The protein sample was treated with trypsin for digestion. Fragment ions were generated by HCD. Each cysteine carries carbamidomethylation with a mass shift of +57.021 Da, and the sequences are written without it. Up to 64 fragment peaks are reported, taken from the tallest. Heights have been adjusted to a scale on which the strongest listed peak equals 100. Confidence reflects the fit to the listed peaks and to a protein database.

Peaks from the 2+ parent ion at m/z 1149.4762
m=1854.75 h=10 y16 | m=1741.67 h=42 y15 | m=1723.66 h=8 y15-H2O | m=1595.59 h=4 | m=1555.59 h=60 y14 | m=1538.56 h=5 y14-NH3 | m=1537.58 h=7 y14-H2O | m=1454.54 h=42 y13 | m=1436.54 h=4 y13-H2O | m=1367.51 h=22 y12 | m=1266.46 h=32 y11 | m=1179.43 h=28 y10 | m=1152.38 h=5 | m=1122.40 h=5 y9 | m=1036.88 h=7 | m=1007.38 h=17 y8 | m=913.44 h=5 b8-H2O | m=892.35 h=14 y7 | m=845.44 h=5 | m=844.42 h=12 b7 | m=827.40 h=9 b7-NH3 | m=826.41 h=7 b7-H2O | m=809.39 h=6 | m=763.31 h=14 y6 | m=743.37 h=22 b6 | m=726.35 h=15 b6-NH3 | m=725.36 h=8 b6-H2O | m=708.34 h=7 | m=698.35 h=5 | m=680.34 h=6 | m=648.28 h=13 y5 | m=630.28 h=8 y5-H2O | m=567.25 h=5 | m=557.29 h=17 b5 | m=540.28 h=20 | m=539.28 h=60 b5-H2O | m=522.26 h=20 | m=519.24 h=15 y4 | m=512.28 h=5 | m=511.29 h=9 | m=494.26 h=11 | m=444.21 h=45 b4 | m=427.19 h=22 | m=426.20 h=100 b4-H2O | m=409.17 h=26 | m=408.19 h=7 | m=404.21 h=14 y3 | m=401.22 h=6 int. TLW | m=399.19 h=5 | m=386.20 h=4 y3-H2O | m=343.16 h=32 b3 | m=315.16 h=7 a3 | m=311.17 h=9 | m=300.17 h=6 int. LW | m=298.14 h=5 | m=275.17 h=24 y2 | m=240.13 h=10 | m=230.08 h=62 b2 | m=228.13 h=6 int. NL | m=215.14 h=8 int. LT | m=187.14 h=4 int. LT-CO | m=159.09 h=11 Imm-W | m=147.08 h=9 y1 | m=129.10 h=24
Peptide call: DNLTLWTSTSGDDEDEDEKQ (99%)
PTMs: none | Molecular formula: C93H140N24O44 | Monoisotopic mass: 2296.9455 Da | Mass error: -3.3 ppm | Share of listed intensity explained: 79% | Bonds covered: 18 of 19 | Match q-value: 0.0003 | Neutral mass: 2296.938 Da